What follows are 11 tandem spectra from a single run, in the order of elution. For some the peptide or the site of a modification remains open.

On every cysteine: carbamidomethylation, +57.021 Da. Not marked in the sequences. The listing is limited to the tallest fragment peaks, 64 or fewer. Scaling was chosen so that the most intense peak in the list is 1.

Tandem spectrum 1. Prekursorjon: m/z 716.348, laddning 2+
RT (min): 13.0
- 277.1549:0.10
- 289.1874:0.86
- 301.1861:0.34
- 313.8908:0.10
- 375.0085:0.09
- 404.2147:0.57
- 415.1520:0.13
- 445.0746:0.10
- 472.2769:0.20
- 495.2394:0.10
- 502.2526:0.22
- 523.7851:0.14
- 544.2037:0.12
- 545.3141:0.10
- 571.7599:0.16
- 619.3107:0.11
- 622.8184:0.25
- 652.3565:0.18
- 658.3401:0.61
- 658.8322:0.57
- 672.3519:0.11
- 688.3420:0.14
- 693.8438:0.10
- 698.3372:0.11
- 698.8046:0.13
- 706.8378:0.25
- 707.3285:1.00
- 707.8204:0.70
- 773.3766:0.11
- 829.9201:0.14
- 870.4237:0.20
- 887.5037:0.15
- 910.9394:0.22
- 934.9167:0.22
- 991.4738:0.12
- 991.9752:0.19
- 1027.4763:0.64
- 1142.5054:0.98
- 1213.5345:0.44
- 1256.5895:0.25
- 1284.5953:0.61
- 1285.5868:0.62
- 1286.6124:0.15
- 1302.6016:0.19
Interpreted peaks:
289.1874 y3
404.2147 y4
887.5037 y8
622.8184 y11++
658.3401 y12++
415.1520 b4
544.2037 b5
1027.4763 b9
1142.5054 b10
571.7599 b10++
1213.5345 b11
1284.5953 b12
1256.5895 a12
706.8378 precursor-H2O++
707.3285 precursor-NH3++
Rank 1: DANNELRVDDAAK with an M+1 precursor 0.99
Chemical formula: C57H95N19O24
Theoretical neutral mass: 1429.6797 Da
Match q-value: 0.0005

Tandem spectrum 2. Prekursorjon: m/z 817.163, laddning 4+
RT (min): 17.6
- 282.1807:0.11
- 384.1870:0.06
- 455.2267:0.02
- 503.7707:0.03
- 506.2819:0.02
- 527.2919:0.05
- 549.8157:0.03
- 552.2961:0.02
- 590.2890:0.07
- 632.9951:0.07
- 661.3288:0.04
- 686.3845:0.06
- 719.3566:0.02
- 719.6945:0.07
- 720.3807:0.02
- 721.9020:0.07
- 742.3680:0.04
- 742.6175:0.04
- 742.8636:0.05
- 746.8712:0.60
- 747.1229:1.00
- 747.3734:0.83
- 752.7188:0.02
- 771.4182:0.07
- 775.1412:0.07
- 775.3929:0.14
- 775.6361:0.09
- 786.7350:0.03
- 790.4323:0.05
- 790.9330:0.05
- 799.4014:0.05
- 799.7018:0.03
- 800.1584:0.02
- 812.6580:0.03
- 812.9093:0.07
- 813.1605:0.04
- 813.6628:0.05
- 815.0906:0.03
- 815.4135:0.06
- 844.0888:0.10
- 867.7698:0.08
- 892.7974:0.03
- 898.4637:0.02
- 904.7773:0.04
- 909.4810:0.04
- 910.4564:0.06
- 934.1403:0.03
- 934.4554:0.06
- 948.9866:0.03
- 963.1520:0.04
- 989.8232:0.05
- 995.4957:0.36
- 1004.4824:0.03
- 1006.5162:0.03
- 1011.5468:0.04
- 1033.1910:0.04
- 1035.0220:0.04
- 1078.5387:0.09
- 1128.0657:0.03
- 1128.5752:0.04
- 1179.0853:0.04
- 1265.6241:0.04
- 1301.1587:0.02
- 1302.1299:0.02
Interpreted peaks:
590.2890 y6
661.3288 y7
549.8157 y11++
686.3845 y14++
721.9020 y15++
790.4323 y16++
527.2919 y16+++
898.4637 y18++
948.9866 y19++
632.9951 y19+++
1006.5162 y20++
1035.0220 y21++
1078.5387 y22++
719.3566 y22+++
1128.0657 y23++
1265.6241 y26++
844.0888 y26+++
1301.1587 y27++
867.7698 y27+++
934.1403 y29+++
963.1520 y30+++
995.4957 y31+++
746.8712 y31++++
1033.1910 y32+++
775.1412 y32++++
799.4014 y33++++
282.1807 b3
910.4564 b10
892.7974 b28+++
812.6580 precursor-H2O++++
812.9093 precursor-NH3++++
384.1870 internal-PSAQ
455.2267 internal-PSAQA
747.1229 y31++++ isotope
747.3734 y31++++ 2nd isotope
775.3929 y32++++ isotope
790.9330 y16++ isotope
813.1605 precursor-NH3++++ isotope
1128.5752 y23++ isotope
Rank 1: APIPSAQASSTVSGDTSEHAATTPVVK[Methyl]APSSSGR 0.80

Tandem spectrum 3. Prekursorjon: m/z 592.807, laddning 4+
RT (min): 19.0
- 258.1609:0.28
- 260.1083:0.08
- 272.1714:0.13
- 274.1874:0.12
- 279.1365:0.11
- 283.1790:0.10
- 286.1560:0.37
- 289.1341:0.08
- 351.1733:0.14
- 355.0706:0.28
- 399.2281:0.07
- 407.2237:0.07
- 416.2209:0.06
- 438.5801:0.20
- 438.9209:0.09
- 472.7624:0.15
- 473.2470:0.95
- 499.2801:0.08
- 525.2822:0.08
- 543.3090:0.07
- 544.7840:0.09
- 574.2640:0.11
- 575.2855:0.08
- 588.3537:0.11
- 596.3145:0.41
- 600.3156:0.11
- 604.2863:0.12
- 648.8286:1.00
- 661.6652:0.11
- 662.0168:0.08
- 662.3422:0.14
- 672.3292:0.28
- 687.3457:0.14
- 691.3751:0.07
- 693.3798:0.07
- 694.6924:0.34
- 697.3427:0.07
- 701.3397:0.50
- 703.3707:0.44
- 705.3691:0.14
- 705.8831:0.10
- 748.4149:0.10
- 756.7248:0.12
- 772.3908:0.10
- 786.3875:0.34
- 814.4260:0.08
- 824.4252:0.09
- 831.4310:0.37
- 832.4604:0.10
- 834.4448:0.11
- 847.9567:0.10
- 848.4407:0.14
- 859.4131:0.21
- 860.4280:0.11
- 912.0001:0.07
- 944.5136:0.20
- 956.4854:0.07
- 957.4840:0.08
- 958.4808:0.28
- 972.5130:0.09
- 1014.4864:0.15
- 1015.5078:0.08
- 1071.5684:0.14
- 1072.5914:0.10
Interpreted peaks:
473.2470 y4
604.2863 y5
701.3397 y6
351.1733 y6++
1014.4864 y10
648.8286 y13++
705.3691 y14++
661.6652 y19+++
694.6924 y20+++
756.7248 y21+++
286.1560 b2
859.4131 b7
958.4808 b8
1071.5684 b9
705.8831 b13++
258.1609 a2
260.1083 internal-VC
283.1790 internal-PGK
289.1341 internal-CK
525.2822 internal-PGKGGQ
Rank 1: VWVCKGEVLPGKGGQAPMPSNR with an M+1 precursor 0.99
Chemical formula: C103H167N31O29S2
Theoretical neutral mass: 2366.1987 Da
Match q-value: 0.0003

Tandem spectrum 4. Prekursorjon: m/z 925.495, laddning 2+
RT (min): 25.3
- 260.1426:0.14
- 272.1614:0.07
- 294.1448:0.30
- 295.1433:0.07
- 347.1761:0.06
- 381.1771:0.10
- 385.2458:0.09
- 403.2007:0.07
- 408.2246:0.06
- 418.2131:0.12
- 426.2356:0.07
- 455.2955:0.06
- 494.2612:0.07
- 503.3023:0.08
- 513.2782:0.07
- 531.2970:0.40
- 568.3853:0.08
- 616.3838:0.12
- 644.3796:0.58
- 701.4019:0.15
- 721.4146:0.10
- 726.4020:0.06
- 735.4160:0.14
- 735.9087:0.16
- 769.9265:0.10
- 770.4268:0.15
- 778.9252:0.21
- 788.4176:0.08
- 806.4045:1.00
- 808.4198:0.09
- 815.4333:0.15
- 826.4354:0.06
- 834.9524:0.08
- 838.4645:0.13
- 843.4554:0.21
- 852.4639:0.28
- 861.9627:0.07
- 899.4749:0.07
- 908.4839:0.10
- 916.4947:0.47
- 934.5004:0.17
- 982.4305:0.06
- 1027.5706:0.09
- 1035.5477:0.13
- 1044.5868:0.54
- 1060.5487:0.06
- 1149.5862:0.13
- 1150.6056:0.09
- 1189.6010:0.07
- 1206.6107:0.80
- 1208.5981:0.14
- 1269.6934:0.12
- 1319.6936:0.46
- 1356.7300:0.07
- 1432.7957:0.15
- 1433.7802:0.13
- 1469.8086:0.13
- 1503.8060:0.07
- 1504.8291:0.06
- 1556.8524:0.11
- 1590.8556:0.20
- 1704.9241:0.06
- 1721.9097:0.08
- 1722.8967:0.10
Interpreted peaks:
294.1448 y2
381.1771 y3
494.2612 y4
806.4045 y8
934.5004 y9
1035.5477 y10
1149.5862 y11
1206.6107 y12
1319.6936 y13
1432.7957 y14
1503.8060 y15
1590.8556 y16
1721.9097 y17
260.1426 b2
347.1761 b3
418.2131 b4
531.2970 b5
644.3796 b6
701.4019 b7
815.4333 b8
916.4947 b9
1044.5868 b10
1269.6934 b13
1356.7300 b14
1469.8086 b15
735.4160 b15++
1556.8524 b16
778.9252 b16++
852.4639 b17++
1189.6010 y12-NH3
513.2782 b5-H2O
899.4749 b9-NH3
1027.5706 b10-NH3
726.4020 b15-H2O++
769.9265 b16-H2O++
843.4554 b17-H2O++
503.3023 a5
616.3838 a6
272.1614 internal-SAL
385.2458 internal-SALL
403.2007 internal-MSAL
426.2356 internal-PGASL
770.4268 b16-H2O++ isotope
Rank 1: KMSALLGNTKPGASLSFQ 0.99
Chemical formula: C81H136N22O25S
Theoretical neutral mass: 1848.9768 Da
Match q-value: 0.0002

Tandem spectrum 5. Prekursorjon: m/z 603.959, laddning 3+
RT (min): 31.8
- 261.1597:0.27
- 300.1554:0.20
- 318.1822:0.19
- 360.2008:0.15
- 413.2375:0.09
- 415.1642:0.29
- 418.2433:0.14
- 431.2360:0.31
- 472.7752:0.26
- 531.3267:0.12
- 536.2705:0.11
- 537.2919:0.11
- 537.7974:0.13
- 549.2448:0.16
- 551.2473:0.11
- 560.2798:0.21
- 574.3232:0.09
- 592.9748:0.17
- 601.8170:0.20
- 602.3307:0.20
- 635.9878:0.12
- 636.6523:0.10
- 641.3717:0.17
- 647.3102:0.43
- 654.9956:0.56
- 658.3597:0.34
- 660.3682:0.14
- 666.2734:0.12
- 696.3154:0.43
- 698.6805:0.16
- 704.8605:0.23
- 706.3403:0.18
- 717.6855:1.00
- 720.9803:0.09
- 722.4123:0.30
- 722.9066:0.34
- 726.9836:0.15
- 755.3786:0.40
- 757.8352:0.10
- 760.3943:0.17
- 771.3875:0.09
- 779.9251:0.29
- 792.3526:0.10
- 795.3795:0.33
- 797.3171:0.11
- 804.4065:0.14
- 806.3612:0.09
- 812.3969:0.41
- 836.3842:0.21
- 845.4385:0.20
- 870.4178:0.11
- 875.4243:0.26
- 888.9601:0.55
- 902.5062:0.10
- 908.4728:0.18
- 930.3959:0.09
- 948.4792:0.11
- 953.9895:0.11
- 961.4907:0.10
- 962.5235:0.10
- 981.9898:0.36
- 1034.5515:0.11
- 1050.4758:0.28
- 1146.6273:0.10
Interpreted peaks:
360.2008 y3
431.2360 y4
560.2798 y5
647.3102 y6
760.3943 y7
875.4243 y8
704.8605 y13++
755.3786 y14++
812.3969 y15++
836.3842 b8
1050.4758 b10
Rank 1: DANTGELLVDLSEAGQR plus a sodium ion in place of a proton (+21.982 Da), site not determined 0.90

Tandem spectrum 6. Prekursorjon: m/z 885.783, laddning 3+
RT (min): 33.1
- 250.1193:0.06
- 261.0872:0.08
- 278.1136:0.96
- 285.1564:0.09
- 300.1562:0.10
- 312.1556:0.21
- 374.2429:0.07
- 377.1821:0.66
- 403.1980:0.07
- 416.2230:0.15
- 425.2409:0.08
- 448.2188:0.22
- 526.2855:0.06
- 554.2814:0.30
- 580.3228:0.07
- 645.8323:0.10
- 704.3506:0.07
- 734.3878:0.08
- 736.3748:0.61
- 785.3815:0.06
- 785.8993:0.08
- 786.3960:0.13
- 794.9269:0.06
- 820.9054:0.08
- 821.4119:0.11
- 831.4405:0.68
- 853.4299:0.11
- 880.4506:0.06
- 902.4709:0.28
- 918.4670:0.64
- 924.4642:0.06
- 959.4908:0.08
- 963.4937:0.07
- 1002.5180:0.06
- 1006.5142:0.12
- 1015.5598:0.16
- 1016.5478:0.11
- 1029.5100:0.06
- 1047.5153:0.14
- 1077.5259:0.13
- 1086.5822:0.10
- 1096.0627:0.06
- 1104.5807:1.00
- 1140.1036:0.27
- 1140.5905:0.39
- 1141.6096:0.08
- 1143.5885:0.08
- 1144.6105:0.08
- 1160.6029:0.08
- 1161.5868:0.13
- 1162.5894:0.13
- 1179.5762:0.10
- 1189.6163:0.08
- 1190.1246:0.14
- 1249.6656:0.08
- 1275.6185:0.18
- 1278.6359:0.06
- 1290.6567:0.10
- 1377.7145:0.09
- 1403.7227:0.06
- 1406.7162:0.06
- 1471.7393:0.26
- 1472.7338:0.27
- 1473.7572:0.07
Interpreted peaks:
374.2429 y3
734.3878 y7
831.4405 y8
416.2230 y8++
902.4709 y9
1015.5598 y10
1086.5822 y11
1249.6656 y12
1377.7145 y13
1006.5142 y19++
1104.5807 y21++
1140.1036 y22++
1189.6163 y23++
278.1136 b2
377.1821 b3
448.2188 b4
1179.5762 b11
1278.6359 b12
1406.7162 b13
1096.0627 y21-NH3++
261.0872 b2-NH3
250.1193 a2
285.1564 internal-NVA
1190.1246 y23++ isotope
Rank 1: YNVAPVSSPIEVQYAIAPGTAMVQK + a sodium ion in place of a proton (+21.982 Da) (site open) 0.90

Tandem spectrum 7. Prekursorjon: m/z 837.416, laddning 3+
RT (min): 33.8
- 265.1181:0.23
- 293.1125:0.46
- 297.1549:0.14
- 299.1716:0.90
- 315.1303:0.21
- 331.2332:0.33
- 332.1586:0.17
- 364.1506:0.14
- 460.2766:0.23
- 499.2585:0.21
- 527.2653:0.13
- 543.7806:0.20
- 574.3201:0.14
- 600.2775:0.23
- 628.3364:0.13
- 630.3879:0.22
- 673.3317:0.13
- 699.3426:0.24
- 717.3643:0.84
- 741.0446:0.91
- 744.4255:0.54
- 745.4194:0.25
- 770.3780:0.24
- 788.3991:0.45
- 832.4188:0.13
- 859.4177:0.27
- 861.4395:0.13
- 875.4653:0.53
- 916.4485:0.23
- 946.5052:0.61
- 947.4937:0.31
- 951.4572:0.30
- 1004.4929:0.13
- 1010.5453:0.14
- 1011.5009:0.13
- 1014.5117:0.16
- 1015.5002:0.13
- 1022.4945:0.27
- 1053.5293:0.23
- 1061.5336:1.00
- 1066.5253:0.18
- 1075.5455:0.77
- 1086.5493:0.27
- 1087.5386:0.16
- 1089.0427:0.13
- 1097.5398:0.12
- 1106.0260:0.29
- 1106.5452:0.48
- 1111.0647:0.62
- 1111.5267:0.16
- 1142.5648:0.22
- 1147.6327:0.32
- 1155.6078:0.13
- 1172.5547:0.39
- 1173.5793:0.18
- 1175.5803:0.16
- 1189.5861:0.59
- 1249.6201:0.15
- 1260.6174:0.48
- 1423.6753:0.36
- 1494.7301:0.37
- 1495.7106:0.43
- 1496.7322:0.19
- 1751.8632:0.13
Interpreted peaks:
331.2332 y3
460.2766 y4
630.3879 y6
744.4255 y7
875.4653 y8
946.5052 y9
1061.5336 y10
1189.5861 y11
1260.6174 y12
1423.6753 y13
1494.7301 y14
1751.8632 y17
1106.0260 y22++
299.1716 b3
916.4485 b10
1086.5493 b12
1249.6201 b13
1172.5547 y11-NH3
788.3991 y15-H2O++
1097.5398 y22-NH3++
315.1303 internal-AQD
332.1586 internal-PAY
Rank 1: NIAPAYGAGTVAYAQDAMNGLELAK with an M+1 precursor 0.99
Chemical formula: C110H173N29O36S
Theoretical neutral mass: 2508.2319 Da
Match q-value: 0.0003

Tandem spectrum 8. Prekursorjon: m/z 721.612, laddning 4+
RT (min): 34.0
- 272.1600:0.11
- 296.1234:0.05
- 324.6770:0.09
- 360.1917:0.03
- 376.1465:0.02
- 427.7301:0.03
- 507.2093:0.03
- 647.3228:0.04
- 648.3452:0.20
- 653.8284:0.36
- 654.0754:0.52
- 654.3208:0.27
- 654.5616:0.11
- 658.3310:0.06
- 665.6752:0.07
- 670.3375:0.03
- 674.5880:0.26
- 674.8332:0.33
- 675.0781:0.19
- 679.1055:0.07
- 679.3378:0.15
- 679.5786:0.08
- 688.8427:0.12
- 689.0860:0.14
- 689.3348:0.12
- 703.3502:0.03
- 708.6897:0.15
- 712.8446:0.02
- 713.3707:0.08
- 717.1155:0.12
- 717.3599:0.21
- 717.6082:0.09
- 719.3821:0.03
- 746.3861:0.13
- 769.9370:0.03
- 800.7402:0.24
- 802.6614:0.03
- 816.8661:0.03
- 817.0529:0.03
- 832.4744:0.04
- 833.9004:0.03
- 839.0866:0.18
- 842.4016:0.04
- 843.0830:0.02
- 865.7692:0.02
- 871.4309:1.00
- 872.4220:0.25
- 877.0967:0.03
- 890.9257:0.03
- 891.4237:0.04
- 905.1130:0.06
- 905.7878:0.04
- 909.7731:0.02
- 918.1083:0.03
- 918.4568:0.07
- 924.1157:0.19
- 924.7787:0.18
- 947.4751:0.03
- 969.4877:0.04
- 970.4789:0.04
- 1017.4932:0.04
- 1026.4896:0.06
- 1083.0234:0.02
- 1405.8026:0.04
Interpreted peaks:
648.3452 y6
324.6770 y6++
719.3821 y7
360.1917 y7++
832.4744 y8
969.4877 y9
647.3228 y13++
833.9004 y16++
665.6752 y19+++
708.6897 y20+++
746.3861 y21+++
800.7402 y22+++
839.0866 y23+++
871.4309 y24+++
653.8284 y24++++
905.1130 y25+++
924.1157 y26+++
272.1600 b3
1026.4896 b19++
1083.0234 b20++
1017.4932 b19-H2O++
717.1155 precursor-H2O++++
717.3599 precursor-NH3++++
654.0754 y24++++ isotope
654.3208 y24++++ 2nd isotope
717.6082 precursor-NH3++++ isotope
Rank 1: LGTPDYLEATRPEFPVGADLAPTGFAR + a sodium ion in place of a proton (+21.982 Da) (site open) 0.90

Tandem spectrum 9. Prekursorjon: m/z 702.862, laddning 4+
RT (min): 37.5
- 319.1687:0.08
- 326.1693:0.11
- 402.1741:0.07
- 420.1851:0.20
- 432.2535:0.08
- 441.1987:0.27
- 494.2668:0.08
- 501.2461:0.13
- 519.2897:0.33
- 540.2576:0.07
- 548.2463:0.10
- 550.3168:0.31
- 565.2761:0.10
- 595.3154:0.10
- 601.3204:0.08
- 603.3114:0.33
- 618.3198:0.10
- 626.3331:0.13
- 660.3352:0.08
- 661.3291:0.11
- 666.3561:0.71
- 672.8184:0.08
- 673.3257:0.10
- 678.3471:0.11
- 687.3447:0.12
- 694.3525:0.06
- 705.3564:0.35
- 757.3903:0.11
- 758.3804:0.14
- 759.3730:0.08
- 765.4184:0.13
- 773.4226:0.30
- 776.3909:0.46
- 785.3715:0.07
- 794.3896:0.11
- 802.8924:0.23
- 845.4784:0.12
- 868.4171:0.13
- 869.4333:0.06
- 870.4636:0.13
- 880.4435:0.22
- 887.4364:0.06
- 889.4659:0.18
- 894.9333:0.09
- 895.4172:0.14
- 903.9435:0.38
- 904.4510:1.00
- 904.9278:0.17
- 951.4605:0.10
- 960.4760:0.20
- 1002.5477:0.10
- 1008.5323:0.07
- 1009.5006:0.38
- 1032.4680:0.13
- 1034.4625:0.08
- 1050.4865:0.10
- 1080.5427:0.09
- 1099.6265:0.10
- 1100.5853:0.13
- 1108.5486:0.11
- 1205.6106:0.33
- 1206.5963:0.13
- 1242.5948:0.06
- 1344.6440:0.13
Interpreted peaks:
420.1851 y3
618.3198 y5
705.3564 y6
776.3909 y7
889.4659 y8
1002.5477 y9
565.2761 b5
678.3471 b6
1050.4865 b10
802.8924 b15++
868.4171 b16++
903.9435 b17++
960.4760 b18++
402.1741 y3-H2O
501.2461 y4-H2O
687.3447 y6-H2O
758.3804 y7-H2O
548.2463 b5-NH3
660.3352 b6-H2O
661.3291 b6-NH3
1032.4680 b10-H2O
794.3896 b15-NH3++
894.9333 b17-H2O++
895.4172 b17-NH3++
951.4605 b18-H2O++
Rank 1: QHDALLGAEDPKLSEMALLASVVHTY 0.90
Chemical formula: C124H198N32O40S
Theoretical neutral mass: 2807.4164 Da
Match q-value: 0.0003

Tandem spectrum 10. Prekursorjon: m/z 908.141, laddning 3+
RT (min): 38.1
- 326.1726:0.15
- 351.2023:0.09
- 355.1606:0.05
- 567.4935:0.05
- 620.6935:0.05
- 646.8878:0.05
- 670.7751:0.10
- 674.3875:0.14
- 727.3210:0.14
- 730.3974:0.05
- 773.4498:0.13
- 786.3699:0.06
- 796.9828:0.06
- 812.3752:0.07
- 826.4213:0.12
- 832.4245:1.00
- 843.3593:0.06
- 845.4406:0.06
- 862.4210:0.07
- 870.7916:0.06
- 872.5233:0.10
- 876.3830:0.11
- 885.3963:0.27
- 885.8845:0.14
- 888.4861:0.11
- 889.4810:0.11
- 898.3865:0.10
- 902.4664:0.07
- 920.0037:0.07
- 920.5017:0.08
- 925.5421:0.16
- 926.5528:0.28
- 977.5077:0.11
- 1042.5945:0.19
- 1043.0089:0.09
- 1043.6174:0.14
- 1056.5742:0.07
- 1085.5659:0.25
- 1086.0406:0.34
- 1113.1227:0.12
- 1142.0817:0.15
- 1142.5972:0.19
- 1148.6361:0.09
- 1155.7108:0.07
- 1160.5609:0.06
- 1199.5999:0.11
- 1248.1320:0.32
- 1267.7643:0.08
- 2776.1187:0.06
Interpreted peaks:
674.3875 y7
773.4498 y8
872.5233 y9
1155.7108 y12
646.8878 y13++
920.0037 y18++
977.5077 y19++
1142.0817 y22++
1199.5999 y23++
1248.1320 y24++
832.4245 y24+++
920.5017 y18++ isotope
Rank 1: LLPDISEDMDATQHLGLVVGSALAQK with an M+1 precursor 0.90
Chemical formula: C118H197N31O40S
Theoretical neutral mass: 2720.4055 Da
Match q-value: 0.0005

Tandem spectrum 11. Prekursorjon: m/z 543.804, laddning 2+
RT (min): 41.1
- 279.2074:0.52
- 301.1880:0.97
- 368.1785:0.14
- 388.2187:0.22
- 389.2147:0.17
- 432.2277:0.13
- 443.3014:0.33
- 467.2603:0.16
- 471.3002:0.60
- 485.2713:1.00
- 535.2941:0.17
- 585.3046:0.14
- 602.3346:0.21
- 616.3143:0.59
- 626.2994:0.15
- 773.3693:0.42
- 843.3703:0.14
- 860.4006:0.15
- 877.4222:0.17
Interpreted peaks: no assignments
Rank 1: unknown

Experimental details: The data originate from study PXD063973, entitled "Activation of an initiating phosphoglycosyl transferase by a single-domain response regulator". Species of origin: Myxococcus xanthus DK 1622. Conditions of this sample: strain: DK1622 background; material: cells. Protease used: trypsin. Instrument and fragmentation method: Orbitrap Exploris 480, HCD.